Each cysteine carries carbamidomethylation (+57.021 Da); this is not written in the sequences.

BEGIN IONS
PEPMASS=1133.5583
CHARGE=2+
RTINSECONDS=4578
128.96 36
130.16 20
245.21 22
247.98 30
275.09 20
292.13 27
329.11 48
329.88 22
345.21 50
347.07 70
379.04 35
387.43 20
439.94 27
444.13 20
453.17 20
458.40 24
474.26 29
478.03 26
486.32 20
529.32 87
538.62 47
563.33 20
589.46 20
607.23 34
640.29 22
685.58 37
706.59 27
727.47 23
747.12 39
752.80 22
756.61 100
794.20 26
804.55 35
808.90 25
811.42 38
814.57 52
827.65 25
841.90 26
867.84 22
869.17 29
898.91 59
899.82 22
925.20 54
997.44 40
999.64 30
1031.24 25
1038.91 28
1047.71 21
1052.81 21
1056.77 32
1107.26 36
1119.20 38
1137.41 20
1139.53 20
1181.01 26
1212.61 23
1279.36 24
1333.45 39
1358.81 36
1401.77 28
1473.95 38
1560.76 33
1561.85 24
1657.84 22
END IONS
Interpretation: VSCMLDSN[Deamidated]GSNTTAAAGVALVVK
Conf.: good, 95%
Error: +1.7 ppm
Share of listed intensity explained: 32%
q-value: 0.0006
Measured neutral mass: 2265.102 Da
Marked peaks: 756.61 = y8, 529.32 = y5, 347.07 = b3, 345.21 = y3, 329.11 = b3-H2O, 1473.95 = y16, 685.58 = y7, 1358.81 = y15, 1560.76 = y17, 999.64 = y11, 478.03 = b4, 827.65 = y9, 458.40 = y4, 1561.85 = y17 13C, 1657.84 = y18-H2O, 563.33 = a5

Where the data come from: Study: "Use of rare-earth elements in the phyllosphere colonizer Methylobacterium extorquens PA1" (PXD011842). Organism: Methylorubrum extorquens PA1. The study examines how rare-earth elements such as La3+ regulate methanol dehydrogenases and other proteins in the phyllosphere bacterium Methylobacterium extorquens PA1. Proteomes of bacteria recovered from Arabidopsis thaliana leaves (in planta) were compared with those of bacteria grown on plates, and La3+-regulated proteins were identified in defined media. The sample: strain: PA1; material: bacterial cells. Proteins were digested with trypsin. Fragmentation: HCD; instrument: Orbitrap Fusion. Fragment m/z values are accurate only to about 0.5.